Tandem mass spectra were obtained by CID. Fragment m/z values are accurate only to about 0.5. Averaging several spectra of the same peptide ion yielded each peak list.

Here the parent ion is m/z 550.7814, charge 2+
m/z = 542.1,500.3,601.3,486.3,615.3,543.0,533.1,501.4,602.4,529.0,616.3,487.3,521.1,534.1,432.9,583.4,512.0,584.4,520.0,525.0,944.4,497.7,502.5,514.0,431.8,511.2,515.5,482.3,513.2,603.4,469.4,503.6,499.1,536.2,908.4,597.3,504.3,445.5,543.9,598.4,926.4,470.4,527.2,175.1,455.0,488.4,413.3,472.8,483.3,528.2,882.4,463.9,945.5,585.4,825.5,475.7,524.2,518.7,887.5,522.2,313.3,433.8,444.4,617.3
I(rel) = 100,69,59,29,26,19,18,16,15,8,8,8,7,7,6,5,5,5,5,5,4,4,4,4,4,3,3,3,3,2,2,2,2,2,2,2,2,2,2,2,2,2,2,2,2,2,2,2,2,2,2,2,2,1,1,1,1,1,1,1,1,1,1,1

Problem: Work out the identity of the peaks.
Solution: prec-H2O²⁺ = 542.1, y4 = 500.3, b6 = 601.3, b5 = 486.3, y5 = 615.3, y4 isotope = 501.4, b6 isotope = 602.4, y5 isotope = 616.3, b5 isotope = 487.3, b6-H2O = 583.4, y9 = 944.4, y4-H2O = 482.3, b5-NH3 = 469.4, b9-H2O = 908.4, y5-H2O = 597.3, y1 = 175.1, y9 isotope = 945.5

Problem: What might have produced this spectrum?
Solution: RGSGKDSHTR
Est. probability: 99%